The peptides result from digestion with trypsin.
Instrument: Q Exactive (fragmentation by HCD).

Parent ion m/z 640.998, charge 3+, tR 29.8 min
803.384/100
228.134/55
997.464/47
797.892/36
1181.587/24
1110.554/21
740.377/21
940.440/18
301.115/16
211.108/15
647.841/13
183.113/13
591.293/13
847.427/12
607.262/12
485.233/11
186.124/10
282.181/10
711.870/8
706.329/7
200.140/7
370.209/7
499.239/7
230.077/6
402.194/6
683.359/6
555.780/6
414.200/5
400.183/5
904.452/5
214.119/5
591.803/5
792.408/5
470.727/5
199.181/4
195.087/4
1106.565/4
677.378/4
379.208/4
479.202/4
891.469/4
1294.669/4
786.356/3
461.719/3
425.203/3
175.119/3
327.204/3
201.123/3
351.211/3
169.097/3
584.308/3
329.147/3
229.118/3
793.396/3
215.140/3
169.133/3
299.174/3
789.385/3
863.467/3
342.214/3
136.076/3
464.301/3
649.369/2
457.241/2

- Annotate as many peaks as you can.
  y1+ 175.119
internal-NV-CO 186.124
internal-GH 195.087
a2+ 200.140
b2-NH3+ 211.108
internal-NV 214.119
b2+ 228.134
internal-N(+0.98)GG 230.077
internal-GGAI 299.174
internal-N(+0.98)GGA 301.115
b3+ 327.204
internal-NVN(+0.98) 329.147
internal-AIGH 379.208
y8++ 402.194
b4-NH3+ 425.203
y9-H2O++ 461.719
y9++ 470.727
y4+ 479.202
y10++ 499.239
y11++ 555.780
y12++ 591.293
y6+ 607.262
y13++ 647.841
b15-H2O++ 677.378
y14++ 683.359
y7+ 706.329
y15++ 711.870
y16++ 740.377
y8-NH3+ 786.356
y17-NH3++ 789.385
y17++ 797.892
y8+ 803.384
y18++ 847.427
y19++ 904.452
y9+ 940.440
y10+ 997.464
y11+ 1110.554
y12+ 1181.587
y13+ 1294.669

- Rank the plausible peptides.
  1) LNVN(+0.98)GGAIAIGHPVGASGC(+57.02)R - 0.99

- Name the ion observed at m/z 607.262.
  The peak at m/z 607.262 belongs to y6+, i.e. the last 6 residues (GASGCR), charge 1+.

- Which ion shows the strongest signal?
  The peak at m/z 803.384 is assigned to y8+, which represents the last 8 residues (PVGASGCR), charge 1+.

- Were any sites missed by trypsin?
  None.